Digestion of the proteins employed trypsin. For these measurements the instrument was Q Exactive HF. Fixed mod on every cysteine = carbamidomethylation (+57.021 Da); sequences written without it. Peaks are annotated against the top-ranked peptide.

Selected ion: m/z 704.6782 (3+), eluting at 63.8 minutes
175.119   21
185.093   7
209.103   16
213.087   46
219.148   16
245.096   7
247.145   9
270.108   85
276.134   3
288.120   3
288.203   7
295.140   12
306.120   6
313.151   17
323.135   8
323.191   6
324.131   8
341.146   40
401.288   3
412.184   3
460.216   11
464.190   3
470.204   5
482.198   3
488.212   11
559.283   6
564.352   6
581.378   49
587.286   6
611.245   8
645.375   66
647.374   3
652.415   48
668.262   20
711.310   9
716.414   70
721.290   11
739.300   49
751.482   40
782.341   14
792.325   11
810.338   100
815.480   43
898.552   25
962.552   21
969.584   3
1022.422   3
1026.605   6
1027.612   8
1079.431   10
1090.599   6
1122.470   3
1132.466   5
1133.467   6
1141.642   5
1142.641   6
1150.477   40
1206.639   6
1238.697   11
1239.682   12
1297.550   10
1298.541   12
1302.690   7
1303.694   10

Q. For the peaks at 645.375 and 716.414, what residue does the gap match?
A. Peak-to-peak difference 71.039; matches alanine (A), residue mass 71.037.

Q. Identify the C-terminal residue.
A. R, arginine.

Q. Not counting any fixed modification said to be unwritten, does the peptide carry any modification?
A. Yes, this peptide carries oxidation on M18.

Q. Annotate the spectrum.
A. 175.119 = y1 +R, 288.203 = y2 +L, 401.288 = y3 +L, 645.375 = y5 +PM[Oxidation], 323.191 = y5^2, 716.414 = y6 +A, 815.480 = y7 +V, 962.552 = y8 +F, 1090.599 = y10 +GA, 1302.690 = y12 +PD, 209.103 = b2 +HA, 324.131 = b3 +D, 482.198 = b5 +GT, 611.245 = b6 +E, 306.120 = b6^2, 668.262 = b7 +G, 739.300 = b8 +A, 810.338 = b9 +A, 1022.422 = b11 +PD, 1079.431 = b12 +G, 1150.477 = b13 +A, 1297.550 = b14 +F, 581.378 = y5-64, 652.415 = y6-64, 751.482 = y7-64, 898.552 = y8-64, 969.584 = y9-64, 1026.605 = y10-64, 1141.642 = y11-64, 1238.697 = y12-64, 464.190 = b5-18, 721.290 = b8-18, 792.325 = b9-18, 1132.466 = b13-18, 711.310 = a8, 782.341 = a9, 185.093 = int(PD-28), 213.087 = int(PD), 219.148 = int(FV-28), 245.096 = int(PM[Oxidation]), 247.145 = int(FV), 270.108 = int(PDG), 276.134 = int(GAF), 288.120 = int(GTE), 341.146 = int(APDG), 488.212 = int(PDGAF), 587.286 = int(PDGAFV), 1027.612 = y10-64 isotope, 1133.467 = b13-18 isotope, 1142.641 = y11-64 isotope, 1303.694 = y12 isotope

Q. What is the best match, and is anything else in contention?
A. {"HADGTEGAAPDGAFVAPM[Oxidation]LLR": "confident"}

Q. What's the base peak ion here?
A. It is b9 at m/z 810.338: the first 9 residues (HADGTEGAA), charge 1+.

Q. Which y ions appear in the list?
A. y1, y2, y3, y5, y6, y7, y8, y10 and y12.